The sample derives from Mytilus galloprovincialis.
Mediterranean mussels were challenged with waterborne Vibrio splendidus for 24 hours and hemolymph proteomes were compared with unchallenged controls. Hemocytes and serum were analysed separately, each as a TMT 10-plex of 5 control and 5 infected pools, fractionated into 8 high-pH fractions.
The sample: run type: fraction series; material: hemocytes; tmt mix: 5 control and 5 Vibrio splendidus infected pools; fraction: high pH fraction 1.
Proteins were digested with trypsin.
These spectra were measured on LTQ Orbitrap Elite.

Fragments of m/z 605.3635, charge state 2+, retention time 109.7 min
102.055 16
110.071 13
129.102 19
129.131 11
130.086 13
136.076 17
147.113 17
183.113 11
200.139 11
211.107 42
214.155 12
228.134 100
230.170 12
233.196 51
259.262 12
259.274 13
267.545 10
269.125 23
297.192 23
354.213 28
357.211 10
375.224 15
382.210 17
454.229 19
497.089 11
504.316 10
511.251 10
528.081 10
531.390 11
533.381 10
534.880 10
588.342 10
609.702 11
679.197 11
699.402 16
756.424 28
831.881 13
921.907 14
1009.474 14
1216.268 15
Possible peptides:
  VQIIGPGGIEVK (fairly high)
Calculated mass: 1208.7129 Da
Error: -0.4 ppm
Backbone bonds with an ion: 5 of 11
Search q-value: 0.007
Source protein: Calponin-homology (CH) domain-containing protein (MGAL_10B092334B, A0A8B6CEG0)
Protein positions: 371-382
Precursor neutral mass: 1208.712 Da
Residues whose order the peaks leave open: V1-Q2, P6-I9, E10-V11
What each peak is: imm. E at 102.055, y1-H2O at 129.102, y1-NH3 at 130.086, y1 at 147.113, a2 at 200.139, b2-NH3 at 211.107, b2 at 228.134, int(GPGG) at 269.125, y3-H2O at 357.211, y3 at 375.224, int(PGGIE) at 454.229, y7 at 699.402, y8 at 756.424